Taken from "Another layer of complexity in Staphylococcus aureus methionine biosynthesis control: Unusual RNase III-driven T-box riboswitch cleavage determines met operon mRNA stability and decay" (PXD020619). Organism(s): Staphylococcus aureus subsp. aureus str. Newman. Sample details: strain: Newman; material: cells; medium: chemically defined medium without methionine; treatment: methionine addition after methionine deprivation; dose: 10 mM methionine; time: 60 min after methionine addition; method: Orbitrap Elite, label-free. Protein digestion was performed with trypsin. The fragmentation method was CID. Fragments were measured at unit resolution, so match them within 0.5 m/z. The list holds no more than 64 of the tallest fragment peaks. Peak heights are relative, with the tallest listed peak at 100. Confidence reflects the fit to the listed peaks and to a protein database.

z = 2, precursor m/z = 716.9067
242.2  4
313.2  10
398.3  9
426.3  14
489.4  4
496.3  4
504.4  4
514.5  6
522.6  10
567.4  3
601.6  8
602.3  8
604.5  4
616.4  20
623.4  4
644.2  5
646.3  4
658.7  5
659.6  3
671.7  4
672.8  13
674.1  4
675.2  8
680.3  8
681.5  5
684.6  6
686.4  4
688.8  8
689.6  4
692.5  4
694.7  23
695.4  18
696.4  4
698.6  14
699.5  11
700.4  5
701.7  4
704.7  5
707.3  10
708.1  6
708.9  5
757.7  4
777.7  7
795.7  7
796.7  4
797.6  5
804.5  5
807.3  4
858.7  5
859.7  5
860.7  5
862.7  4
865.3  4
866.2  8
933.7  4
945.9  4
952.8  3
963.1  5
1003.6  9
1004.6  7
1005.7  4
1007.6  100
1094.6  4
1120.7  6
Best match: ALGAIPISTIGYEK - 90%
Modified residues: none
Explained intensity: 32%
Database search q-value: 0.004
Assignments:
242.2  4 = b3
313.2  10 = b4
398.3  9 = a5
426.3  14 = b5
489.4  4 = unassigned
496.3  4 = y4
504.4  4 = unassigned
514.5  6 = unassigned
522.6  10 = unassigned
567.4  3 = unassigned
601.6  8 = unassigned
602.3  8 = unassigned
604.5  4 = unassigned
616.4  20 = unassigned
623.4  4 = unassigned
644.2  5 = unassigned
646.3  4 = unassigned
658.7  5 = unassigned
659.6  3 = unassigned
671.7  4 = unassigned
672.8  13 = unassigned
674.1  4 = unassigned
675.2  8 = unassigned
680.3  8 = unassigned
681.5  5 = unassigned
684.6  6 = unassigned
686.4  4 = unassigned
688.8  8 = unassigned
689.6  4 = unassigned
692.5  4 = unassigned
694.7  23 = unassigned
695.4  18 = a8
696.4  4 = unassigned
698.6  14 = unassigned
699.5  11 = unassigned
700.4  5 = unassigned
701.7  4 = unassigned
704.7  5 = unassigned
707.3  10 = unassigned
708.1  6 = unassigned
708.9  5 = unassigned
757.7  4 = unassigned
777.7  7 = unassigned
795.7  7 = unassigned
796.7  4 = unassigned
797.6  5 = unassigned
804.5  5 = unassigned
807.3  4 = unassigned
858.7  5 = unassigned
859.7  5 = unassigned
860.7  5 = unassigned
862.7  4 = unassigned
865.3  4 = unassigned
866.2  8 = unassigned
933.7  4 = unassigned
945.9  4 = unassigned
952.8  3 = unassigned
963.1  5 = unassigned
1003.6  9 = unassigned
1004.6  7 = unassigned
1005.7  4 = unassigned
1007.6  100 = y9
1094.6  4 = unassigned
1120.7  6 = y10